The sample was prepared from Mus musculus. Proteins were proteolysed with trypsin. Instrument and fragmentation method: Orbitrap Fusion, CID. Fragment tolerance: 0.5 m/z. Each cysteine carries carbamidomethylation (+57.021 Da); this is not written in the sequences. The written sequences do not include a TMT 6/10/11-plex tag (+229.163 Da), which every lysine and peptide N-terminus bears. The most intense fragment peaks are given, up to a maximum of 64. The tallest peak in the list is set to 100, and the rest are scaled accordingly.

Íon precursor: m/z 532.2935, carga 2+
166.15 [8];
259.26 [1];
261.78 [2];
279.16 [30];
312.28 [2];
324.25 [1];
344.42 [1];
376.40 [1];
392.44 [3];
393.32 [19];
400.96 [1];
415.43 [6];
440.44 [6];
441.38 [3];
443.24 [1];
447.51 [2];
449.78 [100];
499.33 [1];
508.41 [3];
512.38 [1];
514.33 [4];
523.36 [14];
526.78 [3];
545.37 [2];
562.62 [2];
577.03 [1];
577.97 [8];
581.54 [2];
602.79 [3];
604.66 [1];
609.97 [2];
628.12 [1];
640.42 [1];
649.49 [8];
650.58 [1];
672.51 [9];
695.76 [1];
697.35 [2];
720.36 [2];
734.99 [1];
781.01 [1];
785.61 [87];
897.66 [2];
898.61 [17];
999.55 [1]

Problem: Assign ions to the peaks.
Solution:
166.15,y1
279.16,y2
392.44,y3
415.43,b2
523.36,p-H2O^2
649.49,y5
650.58,y5 isotope
672.51,b4
785.61,b5
898.61,b6

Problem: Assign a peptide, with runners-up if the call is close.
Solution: NAPCILF
Confidence in the match: confident
Alternatives: nothing close

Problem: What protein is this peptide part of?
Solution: Mitochondrial inner membrane m-AAA protease component AFG3L2 (Afg3l2, Q8JZQ2), residues 398 to 404.

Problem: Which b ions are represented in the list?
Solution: b2, b4, b5 and b6.